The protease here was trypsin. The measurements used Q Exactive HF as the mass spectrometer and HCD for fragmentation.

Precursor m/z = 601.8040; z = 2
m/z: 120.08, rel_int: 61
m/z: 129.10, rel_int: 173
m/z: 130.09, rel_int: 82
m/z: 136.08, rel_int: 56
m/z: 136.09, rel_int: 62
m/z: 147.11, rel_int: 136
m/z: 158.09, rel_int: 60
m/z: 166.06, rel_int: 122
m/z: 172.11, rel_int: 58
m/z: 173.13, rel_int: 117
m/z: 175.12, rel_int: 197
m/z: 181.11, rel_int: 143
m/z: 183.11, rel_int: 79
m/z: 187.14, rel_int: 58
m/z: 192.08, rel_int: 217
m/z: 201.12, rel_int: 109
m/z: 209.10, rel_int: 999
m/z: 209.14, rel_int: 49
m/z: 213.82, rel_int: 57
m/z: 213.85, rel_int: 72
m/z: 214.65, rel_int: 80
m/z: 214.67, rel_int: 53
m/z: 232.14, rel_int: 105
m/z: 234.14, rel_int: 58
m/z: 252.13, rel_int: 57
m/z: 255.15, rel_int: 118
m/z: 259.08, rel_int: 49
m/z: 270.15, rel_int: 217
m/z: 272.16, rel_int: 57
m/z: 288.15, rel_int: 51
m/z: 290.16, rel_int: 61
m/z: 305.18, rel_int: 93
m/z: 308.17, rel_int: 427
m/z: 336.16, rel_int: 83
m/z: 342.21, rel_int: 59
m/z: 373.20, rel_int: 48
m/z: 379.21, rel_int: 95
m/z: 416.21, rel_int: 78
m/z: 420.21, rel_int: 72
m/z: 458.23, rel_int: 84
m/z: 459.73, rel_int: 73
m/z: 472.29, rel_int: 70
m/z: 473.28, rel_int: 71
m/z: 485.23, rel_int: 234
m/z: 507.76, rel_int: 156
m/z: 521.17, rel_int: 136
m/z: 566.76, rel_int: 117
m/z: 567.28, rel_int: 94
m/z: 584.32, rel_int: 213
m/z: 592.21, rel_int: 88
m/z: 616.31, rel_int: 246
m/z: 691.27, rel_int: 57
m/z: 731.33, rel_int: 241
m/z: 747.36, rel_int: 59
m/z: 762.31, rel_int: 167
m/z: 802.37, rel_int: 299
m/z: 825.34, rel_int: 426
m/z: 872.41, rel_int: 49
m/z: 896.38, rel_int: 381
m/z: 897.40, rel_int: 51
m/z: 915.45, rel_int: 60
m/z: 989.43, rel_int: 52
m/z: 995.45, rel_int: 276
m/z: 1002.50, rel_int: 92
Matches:
1. LSSLADGTPEGR: confident, 99%
Monoisotopic mass: 1201.5939 Da
Precursor error: -0.4 ppm
Explained intensity: 23%
Bond coverage: 8 of 11
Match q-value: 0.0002
Residues whose order the peaks leave open: L1-S2, G7-T8, P9-E10
Explained peaks:
- y1-NH3, 158.09
- a2, 173.13
- y1, 175.12
- b2-H2O, 183.11
- b2, 201.12
- y2, 232.14
- b3-H2O, 270.15
- b3, 288.15
- y4, 458.23
- y6, 616.31
- y7, 731.33
- y8, 802.37
- y9, 915.45
- y10, 1002.50